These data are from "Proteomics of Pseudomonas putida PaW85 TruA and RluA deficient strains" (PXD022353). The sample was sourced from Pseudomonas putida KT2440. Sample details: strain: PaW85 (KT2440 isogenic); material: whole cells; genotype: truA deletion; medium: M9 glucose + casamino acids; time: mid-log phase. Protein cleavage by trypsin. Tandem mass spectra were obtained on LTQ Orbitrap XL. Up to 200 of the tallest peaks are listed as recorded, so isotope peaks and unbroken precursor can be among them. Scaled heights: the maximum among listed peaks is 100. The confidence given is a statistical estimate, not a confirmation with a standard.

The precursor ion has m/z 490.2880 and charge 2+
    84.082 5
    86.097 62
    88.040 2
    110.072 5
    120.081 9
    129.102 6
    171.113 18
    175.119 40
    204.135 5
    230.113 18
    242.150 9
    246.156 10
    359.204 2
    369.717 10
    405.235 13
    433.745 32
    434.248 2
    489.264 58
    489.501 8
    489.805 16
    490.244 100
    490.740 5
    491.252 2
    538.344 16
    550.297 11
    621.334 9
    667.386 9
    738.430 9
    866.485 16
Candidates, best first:
#1 LGAAEHLIR (very strong)
Mods: none
Calculated monoisotopic mass: 978.5611 Da
Source protein: Signal peptidase I (lepB, Q88MY6)
Residues: 192-200
Residues the ladder does not order: H6-I8
Explained peaks: 175.119: y1 | 538.344: y4 | 667.386: y5 | 738.430: y6 | 369.717: y6^2 | 405.235: y7^2 | 866.485: y8 | 433.745: y8^2 | 171.113: b2 | 242.150: b3 | 86.097: Imm-L/I | 110.072: Imm-H | 434.248: y8^2 isotope